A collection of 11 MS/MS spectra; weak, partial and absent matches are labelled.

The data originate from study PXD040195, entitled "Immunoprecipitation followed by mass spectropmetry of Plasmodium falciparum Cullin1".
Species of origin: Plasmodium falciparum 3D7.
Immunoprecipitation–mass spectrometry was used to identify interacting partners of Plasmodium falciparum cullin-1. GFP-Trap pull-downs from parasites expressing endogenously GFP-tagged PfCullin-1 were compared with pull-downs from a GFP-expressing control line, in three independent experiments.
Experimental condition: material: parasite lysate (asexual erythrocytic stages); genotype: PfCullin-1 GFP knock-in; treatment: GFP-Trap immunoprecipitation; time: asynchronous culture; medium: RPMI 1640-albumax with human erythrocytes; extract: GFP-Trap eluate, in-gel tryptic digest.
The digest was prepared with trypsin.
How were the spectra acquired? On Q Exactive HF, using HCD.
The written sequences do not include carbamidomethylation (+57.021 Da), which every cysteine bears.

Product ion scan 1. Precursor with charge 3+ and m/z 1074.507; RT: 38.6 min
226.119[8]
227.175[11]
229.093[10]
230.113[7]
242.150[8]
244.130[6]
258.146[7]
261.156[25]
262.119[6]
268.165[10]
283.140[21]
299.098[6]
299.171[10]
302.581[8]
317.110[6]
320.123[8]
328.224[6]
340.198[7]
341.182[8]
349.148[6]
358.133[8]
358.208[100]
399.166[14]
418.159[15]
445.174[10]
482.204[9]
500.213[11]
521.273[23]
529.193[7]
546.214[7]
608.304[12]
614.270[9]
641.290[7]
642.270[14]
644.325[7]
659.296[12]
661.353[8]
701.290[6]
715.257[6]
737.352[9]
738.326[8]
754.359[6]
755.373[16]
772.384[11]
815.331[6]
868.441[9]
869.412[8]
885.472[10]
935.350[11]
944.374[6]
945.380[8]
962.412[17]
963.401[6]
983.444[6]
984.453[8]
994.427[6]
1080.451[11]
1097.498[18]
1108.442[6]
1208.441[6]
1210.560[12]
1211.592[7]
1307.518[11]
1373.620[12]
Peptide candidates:
1. LITSNDQIPDWTNSNFYINNNFSYPNK as its M+2 isotope, 80%
2. LITSNDQIPDWTNSN(deam)FYINNNFSYPNK as its M+1 isotope, 10%
3. LITSNDQIPDWTN(deam)SNFYINNNFSYPNK as its M+1 isotope, 5%
Fragment assignments, assuming the first: 358.208 (y3); 261.156 (y2); 521.273 (y4); 1097.498 (y9); 755.373 (y6); 418.159 (int(TSND)); 399.166 (int(PDW)); 608.304 (y5); 772.384 (b7); 227.175 (b2); 500.213 (int(PDWT)); 229.093 (int(NN)); 885.472 (b8); 868.441 (b8-NH3); 358.133 (int(NDQ)); 341.182 (y3-NH3); 242.150 (int(QI)); 869.412 (y7); 340.198 (y3-H2O); 644.325 (b6); 262.119 (int(NF)); 701.290 (int(PDWTNS)); 328.224 (b3); 317.110 (int(SND)); 244.130 (y2-NH3); 349.148 (int(SNF)); 299.098 (int(SND-H2O))

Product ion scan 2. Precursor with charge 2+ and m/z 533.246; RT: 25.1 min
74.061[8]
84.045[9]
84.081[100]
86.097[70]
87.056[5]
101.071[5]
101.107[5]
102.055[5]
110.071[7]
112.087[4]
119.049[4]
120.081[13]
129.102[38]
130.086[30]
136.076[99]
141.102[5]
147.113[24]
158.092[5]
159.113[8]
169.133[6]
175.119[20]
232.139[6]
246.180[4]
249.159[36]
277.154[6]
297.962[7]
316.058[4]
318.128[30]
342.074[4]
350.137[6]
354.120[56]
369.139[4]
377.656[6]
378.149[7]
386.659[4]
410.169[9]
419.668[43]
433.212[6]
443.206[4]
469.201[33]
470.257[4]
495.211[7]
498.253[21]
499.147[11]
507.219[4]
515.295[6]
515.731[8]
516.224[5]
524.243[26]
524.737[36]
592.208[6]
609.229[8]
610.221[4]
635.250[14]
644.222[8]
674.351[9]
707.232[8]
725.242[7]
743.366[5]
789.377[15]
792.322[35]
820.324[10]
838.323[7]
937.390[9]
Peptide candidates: none found

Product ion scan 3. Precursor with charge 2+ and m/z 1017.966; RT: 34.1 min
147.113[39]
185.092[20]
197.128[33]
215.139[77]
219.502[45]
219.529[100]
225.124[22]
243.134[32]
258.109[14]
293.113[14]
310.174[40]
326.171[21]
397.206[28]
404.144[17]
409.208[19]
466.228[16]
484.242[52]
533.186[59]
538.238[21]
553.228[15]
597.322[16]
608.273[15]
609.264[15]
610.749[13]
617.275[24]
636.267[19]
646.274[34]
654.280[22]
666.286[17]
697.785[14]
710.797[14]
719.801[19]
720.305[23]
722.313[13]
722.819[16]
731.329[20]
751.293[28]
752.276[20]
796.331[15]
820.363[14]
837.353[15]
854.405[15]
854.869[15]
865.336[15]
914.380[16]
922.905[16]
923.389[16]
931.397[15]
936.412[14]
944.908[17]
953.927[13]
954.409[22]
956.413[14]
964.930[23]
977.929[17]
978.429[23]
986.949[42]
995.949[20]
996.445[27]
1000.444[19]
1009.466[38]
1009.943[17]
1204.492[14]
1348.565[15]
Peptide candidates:
1. ELTTEIDNNIEQISSYK and a potassium ion in place of a proton (+37.956 Da), position not fixed by the fragments, 90%
Fragment assignments: 215.139 (a2); 484.242 (y4); 310.174 (y2); 147.113 (y1); 1009.466 (precursor-NH3++); 243.134 (b2); 397.206 (y3); 617.275 (y10++); 225.124 (b2-H2O); 326.171 (b3-H2O); 731.329 (y12++); 666.286 (y11-NH3++); 597.322 (y5); 722.819 (y12-NH3++); 466.228 (y4-H2O); 1348.565 (y11); 608.273 (y10-H2O++)

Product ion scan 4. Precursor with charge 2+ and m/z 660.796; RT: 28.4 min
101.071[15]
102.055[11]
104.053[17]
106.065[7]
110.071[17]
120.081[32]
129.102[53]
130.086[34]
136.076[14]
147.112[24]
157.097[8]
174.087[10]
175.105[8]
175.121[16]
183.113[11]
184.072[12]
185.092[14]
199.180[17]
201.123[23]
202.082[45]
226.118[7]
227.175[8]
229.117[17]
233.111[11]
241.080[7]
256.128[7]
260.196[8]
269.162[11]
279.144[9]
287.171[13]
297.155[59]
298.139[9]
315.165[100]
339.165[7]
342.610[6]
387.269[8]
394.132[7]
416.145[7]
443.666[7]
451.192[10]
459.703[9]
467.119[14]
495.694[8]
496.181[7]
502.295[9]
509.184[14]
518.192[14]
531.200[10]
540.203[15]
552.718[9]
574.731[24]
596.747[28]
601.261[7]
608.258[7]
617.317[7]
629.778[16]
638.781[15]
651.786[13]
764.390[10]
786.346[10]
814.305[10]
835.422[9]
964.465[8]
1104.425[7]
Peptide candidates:
1. TTAENEFVMLK + a calcium ion in place of two protons (+37.947 Da) (site open), 40%
2. something unlisted, 60%
Fragment assignments: 129.102 (y1-H2O); 130.086 (y1-NH3); 120.081 (immonium F); 147.112 (y1); 104.053 (immonium M); 185.092 (b2-H2O); 651.786 (precursor-H2O++); 102.055 (immonium E); 260.196 (y2); 175.105 (a2); 601.261 (y10-H2O++); 256.128 (b3-H2O)

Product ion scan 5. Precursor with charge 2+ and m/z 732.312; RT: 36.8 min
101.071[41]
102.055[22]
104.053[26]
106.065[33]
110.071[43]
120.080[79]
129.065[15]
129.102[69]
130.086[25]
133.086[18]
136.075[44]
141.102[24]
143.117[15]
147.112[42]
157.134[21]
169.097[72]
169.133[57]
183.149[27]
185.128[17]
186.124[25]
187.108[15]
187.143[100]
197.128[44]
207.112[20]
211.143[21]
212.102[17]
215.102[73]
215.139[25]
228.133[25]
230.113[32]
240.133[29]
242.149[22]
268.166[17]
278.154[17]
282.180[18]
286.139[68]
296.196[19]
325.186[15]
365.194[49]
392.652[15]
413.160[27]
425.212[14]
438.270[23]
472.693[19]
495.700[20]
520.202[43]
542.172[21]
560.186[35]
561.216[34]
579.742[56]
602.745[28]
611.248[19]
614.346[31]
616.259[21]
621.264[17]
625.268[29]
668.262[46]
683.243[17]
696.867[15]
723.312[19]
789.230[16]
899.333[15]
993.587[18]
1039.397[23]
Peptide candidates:
1. VDALMDEINFMK, carrying a calcium ion in place of two protons (+37.947 Da) at an undetermined site, 40%
2. something unlisted, 60%
Fragment assignments: 120.080 (immonium F); 215.102 (b2); 129.102 (y1-H2O); 286.139 (b3); 147.112 (y1); 625.268 (y10++); 104.053 (immonium M); 130.086 (y1-NH3); 1039.397 (b9); 616.259 (y10-H2O++); 723.312 (precursor-H2O++); 278.154 (y2); 187.108 (a2)

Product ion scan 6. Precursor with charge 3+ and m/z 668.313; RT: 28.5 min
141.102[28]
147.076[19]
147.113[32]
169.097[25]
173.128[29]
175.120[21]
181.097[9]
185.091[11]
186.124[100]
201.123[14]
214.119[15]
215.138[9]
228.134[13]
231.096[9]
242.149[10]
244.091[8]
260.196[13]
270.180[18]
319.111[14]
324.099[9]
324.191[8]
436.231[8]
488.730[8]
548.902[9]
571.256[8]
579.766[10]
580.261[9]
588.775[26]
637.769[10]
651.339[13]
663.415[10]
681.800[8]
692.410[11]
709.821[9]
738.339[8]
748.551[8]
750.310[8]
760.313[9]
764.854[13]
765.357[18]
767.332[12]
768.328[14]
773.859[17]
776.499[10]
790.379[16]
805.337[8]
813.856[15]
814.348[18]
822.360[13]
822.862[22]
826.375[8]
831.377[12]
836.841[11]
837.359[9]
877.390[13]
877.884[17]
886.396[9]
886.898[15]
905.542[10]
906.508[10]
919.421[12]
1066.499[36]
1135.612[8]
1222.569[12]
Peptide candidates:
1. NVQDAIADAEQRGEHALK + a calcium ion in place of two protons (+37.947 Da) (site open), 90%
Fragment assignments: 186.124 (a2); 147.113 (y1); 588.775 (y10++); 822.862 (y15-NH3++); 765.357 (y14-NH3++); 773.859 (y14++); 214.119 (b2); 886.898 (y16-NH3++); 768.328 (b14++); 228.134 (int(VQ)); 822.360 (y15-H2O++); 764.854 (y14-H2O++); 260.196 (y2); 831.377 (y15++); 836.841 (b15++); 637.769 (y11-NH3++); 579.766 (y10-H2O++); 580.261 (y10-NH3++); 886.396 (y16-H2O++); 681.800 (y12++); 738.339 (y13++); 244.091 (int(QD)); 488.730 (y8++)

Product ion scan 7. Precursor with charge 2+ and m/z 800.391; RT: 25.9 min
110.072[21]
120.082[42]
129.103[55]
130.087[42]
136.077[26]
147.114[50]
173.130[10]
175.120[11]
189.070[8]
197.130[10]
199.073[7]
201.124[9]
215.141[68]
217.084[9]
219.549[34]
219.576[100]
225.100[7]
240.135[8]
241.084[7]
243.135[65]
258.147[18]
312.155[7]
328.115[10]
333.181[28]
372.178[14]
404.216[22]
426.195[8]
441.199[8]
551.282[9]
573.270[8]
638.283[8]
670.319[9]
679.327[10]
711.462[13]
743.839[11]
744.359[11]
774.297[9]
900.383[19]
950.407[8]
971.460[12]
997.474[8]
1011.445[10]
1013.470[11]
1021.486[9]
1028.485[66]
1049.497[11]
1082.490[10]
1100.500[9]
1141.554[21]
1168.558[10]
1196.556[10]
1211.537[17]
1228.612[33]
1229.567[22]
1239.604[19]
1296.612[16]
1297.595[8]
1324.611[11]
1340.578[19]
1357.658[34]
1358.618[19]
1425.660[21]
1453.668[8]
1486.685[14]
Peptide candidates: no reliable match

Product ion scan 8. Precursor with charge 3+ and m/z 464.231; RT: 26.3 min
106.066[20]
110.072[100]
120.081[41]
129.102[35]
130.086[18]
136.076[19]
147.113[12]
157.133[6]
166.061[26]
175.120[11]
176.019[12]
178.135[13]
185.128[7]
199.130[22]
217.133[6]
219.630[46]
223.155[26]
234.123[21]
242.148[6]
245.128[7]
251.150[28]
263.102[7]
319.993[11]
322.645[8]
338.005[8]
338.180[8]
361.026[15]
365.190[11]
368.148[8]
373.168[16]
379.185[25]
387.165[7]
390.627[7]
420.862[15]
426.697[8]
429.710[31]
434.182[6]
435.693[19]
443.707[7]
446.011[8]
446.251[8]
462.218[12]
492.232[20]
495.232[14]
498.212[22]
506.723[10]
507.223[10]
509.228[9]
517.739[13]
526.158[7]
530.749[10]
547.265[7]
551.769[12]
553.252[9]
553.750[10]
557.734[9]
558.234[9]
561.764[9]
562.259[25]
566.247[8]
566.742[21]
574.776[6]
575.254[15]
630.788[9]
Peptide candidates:
1. IHIQLNEPFNK plus a calcium ion in place of two protons (+37.947 Da), site not determined, 30%
2. something unlisted, 70%
Fragment assignments: 110.072 (immonium H); 120.081 (immonium F); 129.102 (y1-H2O); 251.150 (b2); 223.155 (a2); 562.259 (y9-NH3++); 492.232 (b8++); 130.086 (y1-NH3); 147.113 (y1); 630.788 (y10-NH3++); 561.764 (y9-H2O++); 526.158 (int(NE(ca)PF)); 443.707 (b7++)

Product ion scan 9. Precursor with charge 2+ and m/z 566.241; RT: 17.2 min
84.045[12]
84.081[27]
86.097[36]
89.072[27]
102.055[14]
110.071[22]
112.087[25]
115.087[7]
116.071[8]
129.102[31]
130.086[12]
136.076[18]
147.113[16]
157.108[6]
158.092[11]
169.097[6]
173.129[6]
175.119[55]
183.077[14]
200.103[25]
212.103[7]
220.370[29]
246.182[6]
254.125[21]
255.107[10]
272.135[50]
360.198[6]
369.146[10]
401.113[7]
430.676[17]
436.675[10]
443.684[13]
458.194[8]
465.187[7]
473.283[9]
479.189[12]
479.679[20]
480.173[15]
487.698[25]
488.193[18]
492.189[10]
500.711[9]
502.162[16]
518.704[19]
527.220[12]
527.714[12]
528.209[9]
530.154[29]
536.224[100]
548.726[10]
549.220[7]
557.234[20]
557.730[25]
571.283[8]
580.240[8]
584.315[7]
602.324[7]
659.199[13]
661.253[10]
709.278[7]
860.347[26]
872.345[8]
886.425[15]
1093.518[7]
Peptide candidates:
1. AQYEEIANR + a calcium ion in place of two protons (+37.947 Da) (site open), 90%
Fragment assignments: 175.119 (y1); 272.135 (y2-NH3); 86.097 (immonium L/I); 530.154 (b4); 200.103 (b2); 112.087 (immonium R-NH3); 557.730 (precursor-NH3++); 557.234 (precursor-H2O++); 136.076 (immonium Y); 502.162 (a4); 183.077 (b2-NH3); 102.055 (immonium E); 659.199 (b5); 84.045 (immonium E-H2O); 158.092 (y1-NH3); 473.283 (y4); 584.315 (y5-H2O); 602.324 (y5); 360.198 (y3); 157.108 (y1-H2O)

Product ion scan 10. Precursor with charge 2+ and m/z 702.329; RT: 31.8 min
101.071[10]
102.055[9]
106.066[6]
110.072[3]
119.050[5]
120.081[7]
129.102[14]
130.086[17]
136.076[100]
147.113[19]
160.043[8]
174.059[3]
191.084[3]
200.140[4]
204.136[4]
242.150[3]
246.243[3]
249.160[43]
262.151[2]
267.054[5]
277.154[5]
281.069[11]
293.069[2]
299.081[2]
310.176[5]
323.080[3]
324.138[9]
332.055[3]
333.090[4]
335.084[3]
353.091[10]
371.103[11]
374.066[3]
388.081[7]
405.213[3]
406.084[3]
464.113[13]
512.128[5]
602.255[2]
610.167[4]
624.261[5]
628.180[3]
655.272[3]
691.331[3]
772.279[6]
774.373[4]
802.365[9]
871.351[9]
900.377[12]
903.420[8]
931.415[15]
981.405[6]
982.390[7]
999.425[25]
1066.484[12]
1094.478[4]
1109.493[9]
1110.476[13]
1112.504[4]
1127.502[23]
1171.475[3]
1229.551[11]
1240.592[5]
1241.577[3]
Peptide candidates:
1. YIQVFEEYYK with a sodium ion in place of a proton (+21.982 Da); the site is not settled, 90%
Fragment assignments: 136.076 (immonium Y); 249.160 (a2); 1127.502 (y8); 147.113 (y1); 130.086 (y1-NH3); 931.415 (b7); 129.102 (y1-H2O); 1110.476 (y8-NH3); 1066.484 (a8); 900.377 (y6); 101.071 (immonium Q); 102.055 (immonium E); 1109.493 (y8-H2O); 903.420 (a7); 120.081 (immonium F); 277.154 (b2); 310.176 (y2); 1240.592 (y9); 624.261 (y4); 1094.478 (b8); 405.213 (b3); 242.150 (int(IQ))

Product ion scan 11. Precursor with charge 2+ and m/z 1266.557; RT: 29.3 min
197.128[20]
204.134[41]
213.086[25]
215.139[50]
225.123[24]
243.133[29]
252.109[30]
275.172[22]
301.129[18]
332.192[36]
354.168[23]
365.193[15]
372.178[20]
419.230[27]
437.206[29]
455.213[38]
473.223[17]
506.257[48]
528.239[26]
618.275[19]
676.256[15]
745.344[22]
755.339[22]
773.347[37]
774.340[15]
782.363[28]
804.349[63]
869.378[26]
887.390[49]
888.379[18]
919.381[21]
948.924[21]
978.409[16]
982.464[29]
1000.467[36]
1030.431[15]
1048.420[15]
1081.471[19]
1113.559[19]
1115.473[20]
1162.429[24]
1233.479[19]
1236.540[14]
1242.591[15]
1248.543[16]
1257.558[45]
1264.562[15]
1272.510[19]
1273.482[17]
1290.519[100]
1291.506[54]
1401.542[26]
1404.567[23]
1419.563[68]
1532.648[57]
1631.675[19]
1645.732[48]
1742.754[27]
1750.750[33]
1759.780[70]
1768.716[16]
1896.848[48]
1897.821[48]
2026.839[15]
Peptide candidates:
1. EIETYHNLLEGGQEDFESSGAGK + a sodium ion in place of a proton (+21.982 Da) (site open), 90%
Fragment assignments: 1290.519 (y13); 1759.780 (y17); 1419.563 (y14); 1532.648 (y15); 215.139 (a2); 887.390 (b7); 1897.821 (b16); 1645.732 (y16); 1896.848 (y18); 506.257 (y6); 1257.558 (precursor-H2O++); 204.134 (y2); 455.213 (b4-H2O); 773.347 (b6); 1000.467 (b8); 332.192 (y4); 1750.750 (b15); 252.109 (int(HN)); 982.464 (b8-H2O); 243.133 (b2); 782.363 (y8); 1742.754 (y17-NH3); 419.230 (y5); 1401.542 (y14-H2O); 869.378 (b7-H2O); 225.123 (b2-H2O); 354.168 (b3-H2O); 275.172 (y3); 755.339 (b6-H2O); 948.924 (y18++); 919.381 (y9); 372.178 (b3); 1113.559 (b9); 618.275 (b5-H2O); 1272.510 (y13-H2O); 301.129 (int(YH)); 473.223 (b4); 1273.482 (y13-NH3); 365.193 (int(HNL)); 1242.591 (b10); 1048.420 (y10); 2026.839 (b17)